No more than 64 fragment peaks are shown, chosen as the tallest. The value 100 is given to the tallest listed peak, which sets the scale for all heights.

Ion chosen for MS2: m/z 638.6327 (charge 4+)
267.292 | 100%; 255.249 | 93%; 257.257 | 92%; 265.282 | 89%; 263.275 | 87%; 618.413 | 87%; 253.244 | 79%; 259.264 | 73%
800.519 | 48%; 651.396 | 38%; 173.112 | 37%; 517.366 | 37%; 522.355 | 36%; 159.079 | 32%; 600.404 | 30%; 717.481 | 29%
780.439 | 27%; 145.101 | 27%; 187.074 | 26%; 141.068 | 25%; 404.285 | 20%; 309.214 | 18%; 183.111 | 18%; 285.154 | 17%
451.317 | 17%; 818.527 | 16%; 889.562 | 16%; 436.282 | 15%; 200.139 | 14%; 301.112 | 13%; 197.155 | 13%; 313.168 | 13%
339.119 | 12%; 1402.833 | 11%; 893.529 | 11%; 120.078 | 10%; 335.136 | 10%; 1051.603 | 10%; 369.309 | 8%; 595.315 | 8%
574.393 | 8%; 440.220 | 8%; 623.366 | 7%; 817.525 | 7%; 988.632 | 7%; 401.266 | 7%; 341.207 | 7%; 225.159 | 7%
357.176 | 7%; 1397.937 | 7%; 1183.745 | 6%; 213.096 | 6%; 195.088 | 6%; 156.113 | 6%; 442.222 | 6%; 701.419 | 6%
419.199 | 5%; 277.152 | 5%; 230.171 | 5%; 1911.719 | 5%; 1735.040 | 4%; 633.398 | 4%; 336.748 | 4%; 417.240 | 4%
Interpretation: [TMTpro]-VLTVTAVGENLVSALEEAK[TMTpro]
Estimated confidence: 0.90
Not ruled out: none close
Modified residues: a TMTpro tag on the N-terminus and a TMTpro tag on K19
Chemical formula: C101[13C]14H197N23[15N]4O36
Monoisotopic mass: 2550.4766 Da
Share of listed intensity explained: 30%
Fragment matches: 451.317 -> y1; 522.355 -> y2; 651.396 -> y3; 780.439 -> y4; 893.529 -> y5; 1051.603 -> y7; 404.285 -> b1; 517.366 -> b2; 618.413 -> b3; 717.481 -> b4; 818.527 -> b5; 889.562 -> b6; 988.632 -> b7; 623.366 -> y9-H2O++; 600.404 -> b3-H2O; 800.519 -> b5-H2O; 301.112 -> internal GEN; 357.176 -> internal ENL

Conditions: The sample was obtained from Cricetulus griseus. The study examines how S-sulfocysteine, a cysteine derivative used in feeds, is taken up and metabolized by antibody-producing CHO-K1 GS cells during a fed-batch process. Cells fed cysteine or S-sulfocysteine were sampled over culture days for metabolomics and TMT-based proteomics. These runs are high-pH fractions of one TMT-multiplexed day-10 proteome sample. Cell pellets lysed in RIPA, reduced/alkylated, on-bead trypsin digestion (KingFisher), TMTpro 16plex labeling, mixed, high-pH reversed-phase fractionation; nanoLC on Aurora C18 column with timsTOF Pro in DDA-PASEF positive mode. Enzyme: trypsin. Instrument of acquisition: timsTOF Pro.